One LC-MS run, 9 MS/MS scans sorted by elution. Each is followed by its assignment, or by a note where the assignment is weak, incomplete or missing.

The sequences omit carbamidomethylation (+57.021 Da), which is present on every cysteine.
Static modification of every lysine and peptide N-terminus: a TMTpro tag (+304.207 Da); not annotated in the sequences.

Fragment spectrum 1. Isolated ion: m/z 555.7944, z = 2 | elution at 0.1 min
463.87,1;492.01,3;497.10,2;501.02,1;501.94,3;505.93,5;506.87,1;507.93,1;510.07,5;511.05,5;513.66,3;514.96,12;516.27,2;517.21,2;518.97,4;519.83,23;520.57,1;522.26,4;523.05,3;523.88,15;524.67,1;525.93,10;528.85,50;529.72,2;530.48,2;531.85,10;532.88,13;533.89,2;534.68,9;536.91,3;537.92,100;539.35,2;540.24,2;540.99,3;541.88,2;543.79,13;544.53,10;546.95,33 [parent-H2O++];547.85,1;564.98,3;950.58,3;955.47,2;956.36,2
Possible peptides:
1) GQTGNSSR (very low)

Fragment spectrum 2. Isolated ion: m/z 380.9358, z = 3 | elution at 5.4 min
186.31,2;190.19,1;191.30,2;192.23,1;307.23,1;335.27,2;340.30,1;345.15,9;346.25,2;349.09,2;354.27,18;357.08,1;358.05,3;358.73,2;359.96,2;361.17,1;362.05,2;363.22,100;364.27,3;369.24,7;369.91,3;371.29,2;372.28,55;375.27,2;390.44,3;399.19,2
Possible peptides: unknown

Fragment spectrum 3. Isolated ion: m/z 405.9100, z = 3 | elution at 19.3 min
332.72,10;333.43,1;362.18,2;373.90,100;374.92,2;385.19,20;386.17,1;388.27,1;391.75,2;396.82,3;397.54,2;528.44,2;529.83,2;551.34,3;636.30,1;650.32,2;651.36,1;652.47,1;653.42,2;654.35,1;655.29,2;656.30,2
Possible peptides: no peptide assigned

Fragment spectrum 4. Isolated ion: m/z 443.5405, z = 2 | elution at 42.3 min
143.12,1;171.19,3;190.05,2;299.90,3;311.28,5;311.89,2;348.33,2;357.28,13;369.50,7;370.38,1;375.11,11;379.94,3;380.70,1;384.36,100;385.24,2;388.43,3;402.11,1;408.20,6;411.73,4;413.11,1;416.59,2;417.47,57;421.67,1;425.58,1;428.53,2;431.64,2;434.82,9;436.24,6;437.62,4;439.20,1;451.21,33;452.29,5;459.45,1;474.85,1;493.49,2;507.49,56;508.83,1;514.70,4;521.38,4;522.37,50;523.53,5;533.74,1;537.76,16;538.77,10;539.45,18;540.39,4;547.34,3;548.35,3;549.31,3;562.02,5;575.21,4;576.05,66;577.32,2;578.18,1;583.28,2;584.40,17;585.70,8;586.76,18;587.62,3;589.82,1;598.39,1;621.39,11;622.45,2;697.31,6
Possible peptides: none found

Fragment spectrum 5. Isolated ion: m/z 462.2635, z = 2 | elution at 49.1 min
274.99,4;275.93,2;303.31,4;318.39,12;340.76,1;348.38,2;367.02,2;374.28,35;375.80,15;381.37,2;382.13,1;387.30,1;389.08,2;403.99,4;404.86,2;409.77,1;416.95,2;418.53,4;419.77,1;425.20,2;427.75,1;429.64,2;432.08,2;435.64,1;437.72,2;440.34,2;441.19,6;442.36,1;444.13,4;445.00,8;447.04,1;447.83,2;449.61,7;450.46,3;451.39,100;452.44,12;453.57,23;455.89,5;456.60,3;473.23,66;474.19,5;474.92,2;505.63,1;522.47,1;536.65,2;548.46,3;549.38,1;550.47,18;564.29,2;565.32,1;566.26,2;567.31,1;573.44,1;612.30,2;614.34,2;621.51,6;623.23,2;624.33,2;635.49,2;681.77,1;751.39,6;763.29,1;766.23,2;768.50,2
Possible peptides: unknown

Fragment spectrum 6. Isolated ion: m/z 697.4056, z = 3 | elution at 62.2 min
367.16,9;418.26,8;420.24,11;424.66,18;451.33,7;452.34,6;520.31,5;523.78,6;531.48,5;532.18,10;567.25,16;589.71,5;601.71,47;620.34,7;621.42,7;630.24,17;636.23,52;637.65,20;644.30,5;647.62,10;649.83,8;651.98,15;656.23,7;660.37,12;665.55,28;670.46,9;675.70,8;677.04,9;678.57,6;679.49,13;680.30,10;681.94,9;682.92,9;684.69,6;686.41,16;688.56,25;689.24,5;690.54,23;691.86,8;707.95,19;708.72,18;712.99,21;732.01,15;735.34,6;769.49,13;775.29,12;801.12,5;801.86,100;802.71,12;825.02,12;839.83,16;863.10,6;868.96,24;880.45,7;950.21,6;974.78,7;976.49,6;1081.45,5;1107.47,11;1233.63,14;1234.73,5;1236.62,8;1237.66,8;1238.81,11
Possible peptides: unassigned

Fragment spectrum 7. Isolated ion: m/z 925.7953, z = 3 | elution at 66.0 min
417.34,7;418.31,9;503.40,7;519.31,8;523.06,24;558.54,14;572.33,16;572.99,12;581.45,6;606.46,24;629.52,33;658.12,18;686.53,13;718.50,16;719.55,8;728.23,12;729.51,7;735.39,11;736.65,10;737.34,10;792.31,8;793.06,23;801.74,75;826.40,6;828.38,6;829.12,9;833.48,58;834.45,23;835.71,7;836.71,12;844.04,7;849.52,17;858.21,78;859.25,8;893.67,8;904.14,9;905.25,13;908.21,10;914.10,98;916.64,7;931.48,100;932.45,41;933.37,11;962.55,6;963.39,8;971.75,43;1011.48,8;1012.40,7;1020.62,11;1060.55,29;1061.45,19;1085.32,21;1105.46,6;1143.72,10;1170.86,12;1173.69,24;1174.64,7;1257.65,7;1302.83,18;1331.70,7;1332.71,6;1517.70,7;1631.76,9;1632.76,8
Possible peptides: unidentified

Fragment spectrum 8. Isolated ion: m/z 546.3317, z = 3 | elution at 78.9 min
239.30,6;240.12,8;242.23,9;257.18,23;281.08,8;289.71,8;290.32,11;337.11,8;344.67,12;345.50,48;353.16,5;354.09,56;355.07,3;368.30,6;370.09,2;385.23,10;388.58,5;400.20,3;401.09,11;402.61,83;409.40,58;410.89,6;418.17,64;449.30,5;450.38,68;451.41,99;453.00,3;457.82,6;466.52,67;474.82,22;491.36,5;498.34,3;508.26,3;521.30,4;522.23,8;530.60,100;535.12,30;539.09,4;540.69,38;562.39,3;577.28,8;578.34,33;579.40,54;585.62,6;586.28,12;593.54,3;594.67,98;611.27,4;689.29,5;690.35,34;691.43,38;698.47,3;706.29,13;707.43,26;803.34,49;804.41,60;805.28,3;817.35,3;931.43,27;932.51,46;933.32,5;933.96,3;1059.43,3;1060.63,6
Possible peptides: no peptide assigned

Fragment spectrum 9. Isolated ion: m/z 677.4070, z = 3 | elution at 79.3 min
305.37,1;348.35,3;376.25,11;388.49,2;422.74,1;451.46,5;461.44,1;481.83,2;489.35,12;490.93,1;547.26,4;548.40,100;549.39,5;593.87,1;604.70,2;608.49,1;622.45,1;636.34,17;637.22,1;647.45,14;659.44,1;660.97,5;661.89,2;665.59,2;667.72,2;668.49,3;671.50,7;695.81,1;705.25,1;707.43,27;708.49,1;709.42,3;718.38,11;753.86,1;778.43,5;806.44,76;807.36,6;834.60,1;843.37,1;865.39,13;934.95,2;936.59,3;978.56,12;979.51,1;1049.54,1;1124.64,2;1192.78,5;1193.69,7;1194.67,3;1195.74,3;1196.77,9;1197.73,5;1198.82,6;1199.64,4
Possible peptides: unidentified

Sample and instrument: Organism(s): Homo sapiens. The sample: material: cultured cells; health: pancreatic ductal adenocarcinoma (KRAS mutant); extract: total peptides (global proteome); multiplexed conditions: SCH772984 1 uM vs vehicle (DMSO), 1 h and 24 h; fraction: 8. The digestion used trypsin. Note that the data were acquired on Orbitrap Fusion Lumos with CID fragmentation. The fragment scans are low resolution (about ±0.5 m/z).